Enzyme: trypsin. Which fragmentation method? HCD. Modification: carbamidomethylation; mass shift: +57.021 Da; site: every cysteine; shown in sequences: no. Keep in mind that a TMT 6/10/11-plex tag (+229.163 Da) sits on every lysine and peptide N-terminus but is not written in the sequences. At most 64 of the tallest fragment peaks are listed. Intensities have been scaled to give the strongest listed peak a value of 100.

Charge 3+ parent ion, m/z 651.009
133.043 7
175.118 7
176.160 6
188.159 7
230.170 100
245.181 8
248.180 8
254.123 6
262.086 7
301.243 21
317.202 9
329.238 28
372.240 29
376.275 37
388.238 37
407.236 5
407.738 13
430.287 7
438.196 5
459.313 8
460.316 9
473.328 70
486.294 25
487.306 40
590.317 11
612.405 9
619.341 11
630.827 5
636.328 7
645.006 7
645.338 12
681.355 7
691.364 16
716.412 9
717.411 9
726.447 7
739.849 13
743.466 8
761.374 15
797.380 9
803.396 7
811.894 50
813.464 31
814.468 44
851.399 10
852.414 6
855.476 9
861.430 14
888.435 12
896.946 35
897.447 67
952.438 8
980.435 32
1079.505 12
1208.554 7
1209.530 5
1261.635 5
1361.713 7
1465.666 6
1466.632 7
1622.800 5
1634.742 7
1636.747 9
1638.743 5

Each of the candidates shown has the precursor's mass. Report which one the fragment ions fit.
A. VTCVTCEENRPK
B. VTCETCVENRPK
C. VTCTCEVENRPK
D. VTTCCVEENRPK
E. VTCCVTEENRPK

C: VTCTCEVENRPK. Matching b and y ions: 15 for A, 17 for B, 19 for C, 15 for D and 15 for E.

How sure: secure
Identified fragments:
376.275,y_1
473.328,y_2
743.466,y_4
372.240,y_4++
486.294,y_6++
630.827,y_8++
1361.713,y_9
681.355,y_9++
761.374,y_10++
811.894,y_11++
329.238,b_1
430.287,b_2
590.317,b_3
691.364,b_4
851.399,b_5
980.435,b_6
1079.505,b_7
1208.554,b_8
739.849,b_10++
612.405,y_3-NH3
726.447,y_4-NH3
301.243,a_1
952.438,a_6
645.006,parent-H2O+++
645.338,parent-NH3+++
262.086,int. TC
133.043,immonium C(cam)
230.170,tag ion